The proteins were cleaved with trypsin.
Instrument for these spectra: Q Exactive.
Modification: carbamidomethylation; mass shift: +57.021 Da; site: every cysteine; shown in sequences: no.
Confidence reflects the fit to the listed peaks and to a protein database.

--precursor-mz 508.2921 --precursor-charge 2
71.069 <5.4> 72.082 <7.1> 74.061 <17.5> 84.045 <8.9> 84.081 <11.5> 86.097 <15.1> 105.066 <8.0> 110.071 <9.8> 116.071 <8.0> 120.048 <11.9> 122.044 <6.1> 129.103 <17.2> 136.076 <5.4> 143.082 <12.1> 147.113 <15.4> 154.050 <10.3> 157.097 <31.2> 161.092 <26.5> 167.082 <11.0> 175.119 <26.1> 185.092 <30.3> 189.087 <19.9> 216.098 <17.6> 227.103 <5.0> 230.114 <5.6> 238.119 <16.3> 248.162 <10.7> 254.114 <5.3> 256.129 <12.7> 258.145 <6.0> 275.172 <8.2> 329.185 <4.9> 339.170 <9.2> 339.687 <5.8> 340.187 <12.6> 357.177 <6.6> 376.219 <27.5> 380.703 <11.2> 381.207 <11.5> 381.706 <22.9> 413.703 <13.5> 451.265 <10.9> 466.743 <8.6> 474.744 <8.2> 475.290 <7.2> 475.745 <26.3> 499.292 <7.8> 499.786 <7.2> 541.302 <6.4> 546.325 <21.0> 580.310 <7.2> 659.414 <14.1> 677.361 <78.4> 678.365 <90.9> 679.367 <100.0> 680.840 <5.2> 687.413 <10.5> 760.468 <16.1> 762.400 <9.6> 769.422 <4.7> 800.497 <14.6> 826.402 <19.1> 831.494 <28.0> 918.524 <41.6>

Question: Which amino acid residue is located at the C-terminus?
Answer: Lysine, written K.

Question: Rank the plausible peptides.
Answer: PSATIAVTQK
Estimated confidence: confident, 99%
Alternative assignments: nothing close

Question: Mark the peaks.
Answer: V immonium 72.082; T immonium 74.061; Q-NH3 immonium 84.045; K-NH3 immonium 84.081; L/I immonium 86.097; y1-H2O 129.103; y1 147.113; a2 157.097; b2-H2O 167.082; b2 185.092; b3-H2O 238.119; b3 256.129; y2-NH3 258.145; y2 275.172; b4-H2O 339.170; b4 357.177; y3 376.219; y4 475.290; precursor-H2O 2+ 499.292; precursor-NH3 2+ 499.786; b6 541.302; y5 546.325; y6 659.414; y8 831.494; y9 918.524

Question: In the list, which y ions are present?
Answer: y1, y2, y3, y4, y5, y6, y8 and y9.

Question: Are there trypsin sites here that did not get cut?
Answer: No missed cleavages.

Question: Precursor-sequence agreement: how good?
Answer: Calculation gives m/z 508.2928, hence an error of -1.3 ppm.

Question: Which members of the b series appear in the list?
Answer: b2, b3, b4 and b6.